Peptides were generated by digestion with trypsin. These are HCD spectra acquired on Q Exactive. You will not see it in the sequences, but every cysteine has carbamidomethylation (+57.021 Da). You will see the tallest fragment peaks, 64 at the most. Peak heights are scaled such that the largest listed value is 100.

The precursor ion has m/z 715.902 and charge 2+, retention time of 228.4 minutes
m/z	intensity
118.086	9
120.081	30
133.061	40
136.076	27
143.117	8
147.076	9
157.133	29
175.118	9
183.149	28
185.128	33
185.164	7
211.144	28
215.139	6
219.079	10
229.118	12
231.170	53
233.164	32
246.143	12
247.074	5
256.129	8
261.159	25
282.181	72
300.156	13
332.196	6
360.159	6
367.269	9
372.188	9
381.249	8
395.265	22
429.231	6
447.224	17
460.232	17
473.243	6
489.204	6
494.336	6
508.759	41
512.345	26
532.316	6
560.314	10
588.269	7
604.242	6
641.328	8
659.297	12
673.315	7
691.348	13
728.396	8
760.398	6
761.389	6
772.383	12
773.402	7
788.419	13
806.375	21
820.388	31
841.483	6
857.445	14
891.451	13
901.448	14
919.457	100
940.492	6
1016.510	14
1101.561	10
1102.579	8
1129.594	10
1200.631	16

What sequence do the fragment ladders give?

The precursor's neutral mass is 1429.789 Da, given m/z 715.902 and charge 2+.

The y series goes from the C-terminus, and its starting value is water plus a proton (19.018):
y1 118.086: +99.068 = V
y2 231.170: +113.084 = L/I
y 512.345: +281.175 = an unresolved gap
The gap from the last y ion to the whole peptide (MH+) is 918.45, which corresponds to an unresolved gap

The b series goes from the N-terminus, and its starting value is a proton (1.007):
b2 261.159: +260.152 = a gap, perhaps F + L/I
b3 332.196: +71.037 = A
b4 447.224: +115.028 = D
b6 691.348: +244.124 = a gap, perhaps F + P, or L/I + M
b7 820.388: +129.040 = E
b8 919.457: +99.069 = V
b9 1016.510: +97.053 = P
b10 1129.594: +113.084 = L/I
b11 1200.631: +71.037 = A
Gap between the last b ion and the whole peptide (MH+, less water): 212.16 = a gap, perhaps L/I + V

From these steps alone: {260.152}AD{244.124}EVPLALV. L is written for L/I.

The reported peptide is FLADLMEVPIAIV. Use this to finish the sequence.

260.152: FL, 260.152 by calculation
244.124: LM, 244.125 by calculation
The whole peptide comes to 1429.789 Da, against 1429.789 measured.

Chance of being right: 99%
Ions assigned: 118.086 [y1+], 231.170 [y2+], 512.345 [y5+], 261.159 [b2+], 332.196 [b3+], 447.224 [b4+], 691.348 [b6+], 820.388 [b7+], 919.457 [b8+], 1016.510 [b9+], 1129.594 [b10+], 1200.631 [b11+], 901.448 [b8-H2O+], 233.164 [a2+], 282.181 [PIA internal], 300.156 [LAD internal], 360.159 [DLM internal], 381.249 [VPIA internal], 395.265 [PIAI internal], 473.243 [LMEV internal], 489.204 [DLME internal], 120.081 [immonium F]